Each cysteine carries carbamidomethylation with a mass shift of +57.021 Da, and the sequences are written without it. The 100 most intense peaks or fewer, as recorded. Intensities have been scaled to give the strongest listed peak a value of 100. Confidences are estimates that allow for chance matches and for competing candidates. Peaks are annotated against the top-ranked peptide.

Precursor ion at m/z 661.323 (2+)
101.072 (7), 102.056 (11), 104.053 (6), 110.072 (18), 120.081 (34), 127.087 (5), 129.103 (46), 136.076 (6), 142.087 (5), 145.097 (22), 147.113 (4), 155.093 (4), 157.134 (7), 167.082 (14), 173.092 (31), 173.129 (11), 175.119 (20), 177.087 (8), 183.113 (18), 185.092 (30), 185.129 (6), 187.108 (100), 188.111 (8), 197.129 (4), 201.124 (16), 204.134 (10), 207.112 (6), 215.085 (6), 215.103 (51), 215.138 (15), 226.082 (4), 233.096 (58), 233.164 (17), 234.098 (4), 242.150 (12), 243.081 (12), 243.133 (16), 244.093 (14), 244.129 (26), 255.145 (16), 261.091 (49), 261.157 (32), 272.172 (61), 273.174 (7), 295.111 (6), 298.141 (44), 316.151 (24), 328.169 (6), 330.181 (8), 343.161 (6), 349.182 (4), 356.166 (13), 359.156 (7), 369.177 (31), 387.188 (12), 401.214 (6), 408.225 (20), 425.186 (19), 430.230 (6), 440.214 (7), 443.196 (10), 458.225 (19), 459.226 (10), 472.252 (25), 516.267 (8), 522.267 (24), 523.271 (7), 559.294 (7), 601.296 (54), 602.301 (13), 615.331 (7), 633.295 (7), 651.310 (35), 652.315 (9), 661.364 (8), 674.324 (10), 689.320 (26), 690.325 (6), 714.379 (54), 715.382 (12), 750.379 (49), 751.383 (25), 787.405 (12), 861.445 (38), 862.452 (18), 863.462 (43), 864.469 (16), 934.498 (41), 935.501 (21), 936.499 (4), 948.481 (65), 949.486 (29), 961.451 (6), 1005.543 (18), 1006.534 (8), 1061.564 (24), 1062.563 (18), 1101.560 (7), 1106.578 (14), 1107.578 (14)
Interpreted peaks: 102.056 -> a1 | 104.053 -> imm. M | 120.081 -> imm. F | 175.119 -> y1 | 233.096 -> a2 | 234.098 -> a2 M+1 | 243.081 -> b2-H2O | 255.145 -> y2-NH3 | 261.091 -> b2 | 272.172 -> y2 | 273.174 -> y2 M+1 | 298.141 -> internal AEP | 349.182 -> y6-NH3 2+ | 356.166 -> b3-H2O | 401.214 -> y3 | 443.196 -> b4-H2O | 472.252 -> y4 | 601.296 -> y5 | 602.301 -> y5 M+1 | 714.379 -> y6 | 715.382 -> y6 M+1 | 861.445 -> y7 | 862.452 -> y7 M+1 | 948.481 -> y8 | 949.486 -> y8 M+1 | 1061.564 -> y9 | 1062.563 -> y9 M+1
Putative peptide: EMLSFIEAEPR
Posterior probability: 0.90
Also possible: none close
Monoisotopic mass: 1320.6384 Da; Intensity explained: 37%; Bonds covered: 9 of 10; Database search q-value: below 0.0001; Taxon: Paracoccus denitrificans; Precursor neutral mass: 1320.631 Da; Stretches of unproven order: E1-M2
Further peaks fit a co-eluting peptide: DVTAALVENFGGK, 2+, precursor 660.84. Ions: 147.113 -> y1 | 204.134 -> y2 | 215.103 -> b2 | 261.157 -> y3 | 316.151 -> b3 | 387.188 -> b4 | 408.225 -> y4 | 458.225 -> b5 | 522.267 -> y5 | 651.310 -> y6 | 750.379 -> y7 | 863.462 -> y8 | 934.498 -> y9 | 1005.543 -> y10

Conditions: Species of origin: Paracoccus denitrificans PD1222. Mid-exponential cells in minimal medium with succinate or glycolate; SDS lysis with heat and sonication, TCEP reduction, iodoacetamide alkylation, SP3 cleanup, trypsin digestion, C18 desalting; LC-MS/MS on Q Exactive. Sample details: strain: PD1222; material: cells; time: mid-exponential phase; extract: SDS lysate, tryptic peptides (SP3). The proteins underwent trypsin digestion. For these measurements the instrument was Q Exactive.